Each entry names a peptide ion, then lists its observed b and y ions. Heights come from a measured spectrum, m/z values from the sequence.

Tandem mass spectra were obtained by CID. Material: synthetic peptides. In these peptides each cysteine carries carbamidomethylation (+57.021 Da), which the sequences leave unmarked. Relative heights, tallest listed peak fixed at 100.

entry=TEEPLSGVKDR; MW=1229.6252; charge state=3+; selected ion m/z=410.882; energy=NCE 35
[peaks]
    175.119(1) (y(1))
    209.624(1) (y(3) 2+)
    231.098(22) (b(2))
    259.158(1) (y(4) 2+)
    287.669(1) (y(5) 2+)
    290.146(1) (y(2))
    331.185(2) (y(6) 2+)
    360.140(5) (b(3))
    387.727(1) (y(7) 2+)
    418.241(1) (y(3))
    436.253(42) (y(8) 2+)
    457.193(1) (b(4))
    500.775(100) (y(9) 2+)
    517.309(1) (y(4))
    528.764(1) (b(10) 2+)
    565.296(14) (y(10) 2+)
    570.277(1) (b(5))
    574.331(1) (y(5))
    657.309(1) (b(6))
    661.363(1) (y(6))
    714.330(1) (b(7))
    774.447(1) (y(7))
    813.399(1) (b(8))
    871.500(1) (y(8))

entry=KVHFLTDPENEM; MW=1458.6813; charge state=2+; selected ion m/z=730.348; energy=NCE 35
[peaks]
    228.171(1) (b(2))
    279.101(2) (y(2))
    365.230(5) (b(3))
    393.144(4) (y(3))
    421.232(1) (b(7) 2+)
    469.758(1) (b(8) 2+)
    512.298(9) (b(4))
    522.186(1) (y(4))
    534.280(2) (b(9) 2+)
    591.301(16) (b(10) 2+)
    619.239(80) (y(5))
    625.382(16) (b(5))
    655.822(100) (b(11) 2+)
    666.300(3) (y(11) 2+)
    734.266(1) (y(6))
    835.314(8) (y(7))
    841.457(100) (b(7))
    938.509(1) (b(8))
    948.398(8) (y(8))
    1067.552(14) (b(9))
    1095.466(7) (y(9))
    1181.595(9) (b(10))
    1232.525(5) (y(10))
    1310.638(1) (b(11))
    1331.594(1) (y(11))

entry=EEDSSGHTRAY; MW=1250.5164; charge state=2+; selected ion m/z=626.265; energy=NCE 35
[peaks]
    182.081(1) (y(1))
    253.118(9) (y(2))
    259.092(12) (b(2))
    324.167(6) (y(5) 2+)
    352.677(4) (y(6) 2+)
    374.119(3) (b(3))
    396.193(11) (y(7) 2+)
    409.219(33) (y(3))
    422.159(12) (b(8) 2+)
    439.709(53) (y(8) 2+)
    497.223(97) (y(9) 2+)
    500.210(53) (b(9) 2+)
    510.267(100) (y(4))
    535.729(100) (b(10) 2+)
    548.183(14) (b(5))
    561.744(33) (y(10) 2+)
    605.205(8) (b(6))
    647.326(37) (y(5))
    704.347(71) (y(6))
    742.264(47) (b(7))
    791.379(39) (y(7))
    843.312(22) (b(8))
    878.411(41) (y(8))
    993.438(31) (y(9))
    999.413(7) (b(9))
    1122.481(2) (y(10))

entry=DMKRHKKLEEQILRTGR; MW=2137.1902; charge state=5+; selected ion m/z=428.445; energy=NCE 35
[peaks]
    163.768(1) (y(4) 3+)
    167.098(1) (y(3) 2+)
    175.119(1) (y(1))
    188.088(1) (b(3) 2+)
    223.448(1) (b(5) 3+)
    232.140(1) (y(2))
    239.157(1) (y(6) 3+)
    245.148(1) (y(4) 2+)
    247.075(1) (b(2))
    266.139(1) (b(4) 2+)
    266.146(1) (b(6) 3+)
    281.843(1) (y(7) 3+)
    301.690(5) (y(5) 2+)
    324.858(1) (y(8) 3+)
    333.188(1) (y(3))
    334.668(1) (b(5) 2+)
    346.539(1) (b(8) 3+)
    358.232(10) (y(6) 2+)
    375.170(1) (b(3))
    389.554(2) (b(9) 3+)
    398.716(8) (b(6) 2+)
    405.567(100) (y(10) 3+)
    422.262(6) (y(7) 2+)
    432.568(1) (b(10) 3+)
    448.265(1) (y(11) 3+)
    462.763(2) (b(7) 2+)
    475.254(4) (b(11) 3+)
    486.783(10) (y(8) 2+)
    489.289(1) (y(4))
    512.949(2) (b(12) 3+)
    519.305(1) (b(8) 2+)
    531.271(1) (b(4))
    536.650(2) (y(13) 3+)
    550.643(1) (b(13) 3+)
    551.304(4) (y(9) 2+)
    583.827(1) (b(9) 2+)
    602.373(1) (y(5))
    607.846(3) (y(10) 2+)
    636.360(1) (b(15) 3+)
    648.348(1) (b(10) 2+)
    655.367(1) (b(16) 3+)
    668.330(1) (b(5))
    671.894(1) (y(11) 2+)
    712.377(1) (b(11) 2+)
    735.941(1) (y(12) 2+)
    796.425(1) (b(6))
    804.471(1) (y(13) 2+)
    843.516(1) (y(7))
    903.512(1) (b(14) 2+)
    924.520(1) (b(7))
    972.559(1) (y(8))
    982.547(1) (b(16) 2+)
    1037.604(1) (b(8))

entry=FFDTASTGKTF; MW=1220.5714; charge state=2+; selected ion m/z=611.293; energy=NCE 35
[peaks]
    267.134(80) (y(2))
    277.153(1) (y(5) 2+)
    295.144(29) (b(2))
    356.187(1) (y(7) 2+)
    395.229(7) (y(3))
    410.171(34) (b(3))
    452.250(32) (y(4))
    464.225(1) (y(9) 2+)
    478.230(3) (b(9) 2+)
    511.219(40) (b(4))
    528.753(47) (b(10) 2+)
    553.298(31) (y(5))
    582.256(53) (b(5))
    640.330(100) (y(6))
    669.288(12) (b(6))
    711.367(38) (y(7))
    770.336(12) (b(7))
    812.415(31) (y(8))
    827.357(7) (b(8))
    927.442(94) (y(9))
    955.452(48) (b(9))
    1056.500(47) (b(10))
    1074.510(6) (y(10))

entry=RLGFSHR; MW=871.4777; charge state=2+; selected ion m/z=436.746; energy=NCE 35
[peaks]
    175.119(66) (y(1))
    270.192(2) (b(2))
    273.643(1) (y(4) 2+)
    281.161(1) (b(5) 2+)
    302.154(4) (y(5) 2+)
    312.178(5) (y(2))
    327.214(3) (b(3))
    349.690(12) (b(6) 2+)
    358.696(16) (y(6) 2+)
    399.210(8) (y(3))
    474.282(4) (b(4))
    546.278(3) (y(4))
    561.314(12) (b(5))
    603.300(18) (y(5))
    698.373(100) (b(6))
    716.384(29) (y(6))